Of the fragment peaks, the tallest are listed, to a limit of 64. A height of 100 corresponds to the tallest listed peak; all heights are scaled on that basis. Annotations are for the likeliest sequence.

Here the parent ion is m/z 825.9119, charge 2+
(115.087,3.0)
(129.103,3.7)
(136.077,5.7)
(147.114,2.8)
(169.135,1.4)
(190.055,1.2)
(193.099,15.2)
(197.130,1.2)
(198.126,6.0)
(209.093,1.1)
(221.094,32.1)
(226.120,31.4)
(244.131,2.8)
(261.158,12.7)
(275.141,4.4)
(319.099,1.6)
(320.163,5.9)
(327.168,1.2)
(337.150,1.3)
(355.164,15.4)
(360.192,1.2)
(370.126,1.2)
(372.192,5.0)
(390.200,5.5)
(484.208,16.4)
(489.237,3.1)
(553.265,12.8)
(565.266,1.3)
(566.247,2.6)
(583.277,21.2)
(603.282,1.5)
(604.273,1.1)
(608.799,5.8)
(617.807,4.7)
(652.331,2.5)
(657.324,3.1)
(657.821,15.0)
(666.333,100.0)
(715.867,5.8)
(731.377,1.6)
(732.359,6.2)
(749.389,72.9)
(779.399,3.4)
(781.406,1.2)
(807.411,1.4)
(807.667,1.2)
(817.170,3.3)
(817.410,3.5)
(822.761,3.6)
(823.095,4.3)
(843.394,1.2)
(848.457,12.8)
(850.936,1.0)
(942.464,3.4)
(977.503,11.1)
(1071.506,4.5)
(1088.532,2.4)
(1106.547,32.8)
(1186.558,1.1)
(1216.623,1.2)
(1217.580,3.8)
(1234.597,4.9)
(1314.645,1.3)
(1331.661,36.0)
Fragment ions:
147.114: y1
261.158: y2
390.200: y3
553.265: y4
652.331: y5
749.389: y6
848.457: y7
977.503: y8
1106.547: y9
1234.597: y10
617.807: y10 2+
1331.661: y11
666.333: y11 2+
715.867: y12 2+
221.094: b2
320.163: b3
129.103: y1-H2O
244.131: y2-NH3
372.192: y3-H2O
731.377: y6-H2O
732.359: y6-NH3
1088.532: y9-H2O
1217.580: y10-NH3
608.799: y10-H2O 2+
657.324: y11-H2O 2+
657.821: y11-NH3 2+
193.099: a2
169.135: int(VP-CO)
197.130: int(VP)
198.126: int(PQ-CO)
226.120: int(PQ)
355.164: int(PQE)
360.192: int(YVP)
484.208: int(PQEE)
489.237: int(PVYE)
583.277: int(PQEEV)
603.282: int(PVYEN)
136.077: immonium Y
Ranked matches:
1. GYVPQEEVPVYENK, 0.99
Elemental formula: C75H111N17O25
Theoretical neutral mass: 1649.7937 Da
Cleavages seen: 12 of 13
Measured neutral mass: 1649.809 Da

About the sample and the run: The sample comes from Homo sapiens. Tandem mass spectra were obtained by HCD.